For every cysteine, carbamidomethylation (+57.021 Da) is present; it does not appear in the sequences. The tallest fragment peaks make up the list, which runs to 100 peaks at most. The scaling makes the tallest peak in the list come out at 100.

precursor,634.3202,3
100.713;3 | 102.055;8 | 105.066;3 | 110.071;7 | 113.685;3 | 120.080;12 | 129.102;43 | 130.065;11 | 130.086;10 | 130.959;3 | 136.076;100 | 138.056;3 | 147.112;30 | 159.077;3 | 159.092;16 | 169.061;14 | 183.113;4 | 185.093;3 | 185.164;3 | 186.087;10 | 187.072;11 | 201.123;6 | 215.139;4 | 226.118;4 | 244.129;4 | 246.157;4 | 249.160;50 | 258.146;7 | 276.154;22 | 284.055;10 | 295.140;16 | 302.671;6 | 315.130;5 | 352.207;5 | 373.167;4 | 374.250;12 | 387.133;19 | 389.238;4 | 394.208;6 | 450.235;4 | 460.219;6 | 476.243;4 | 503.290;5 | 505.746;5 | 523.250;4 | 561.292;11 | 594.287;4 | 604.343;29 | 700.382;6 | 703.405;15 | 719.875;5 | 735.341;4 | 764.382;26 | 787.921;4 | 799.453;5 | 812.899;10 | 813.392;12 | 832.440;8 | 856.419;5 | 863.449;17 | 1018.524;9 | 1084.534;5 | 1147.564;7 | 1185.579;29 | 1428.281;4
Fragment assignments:
102.055: immonium E
129.102: y1-H2O
130.086: y1-NH3
136.076: immonium Y
147.112: y1
159.077: AD-CO internal
159.092: immonium W
183.113: VT-H2O internal
187.072: AD internal
201.123: VT internal
244.129: DK internal
249.160: a2
302.671: y5²⁺
352.207: y6²⁺
374.250: y3
503.290: y4
604.343: y5
703.405: y6
719.875: y11²⁺
812.899: y13²⁺
832.440: y7
1018.524: y8
1147.564: y9
Candidate: YLADKYEWEVTEARK
Conf.: high
PTMs: none
Elemental formula: C87H129N21O27
Monoisotopic mass: 1899.9367 Da
Error: +1.1 ppm
Matched intensity: 54%
Backbone bonds with an ion: 10 of 14
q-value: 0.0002
Order not fixed by the main ion series: Y1-L2, A3-D4, K5-Y6, A13-R14

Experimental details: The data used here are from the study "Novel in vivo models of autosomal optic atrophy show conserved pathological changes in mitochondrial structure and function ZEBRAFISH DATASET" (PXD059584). The sample under study is from Danio rerio. Sample conditions: material: larval heads. The sample was digested using trypsin. Measured on Q Exactive. Note that fragments of known charge are reported as if singly charged.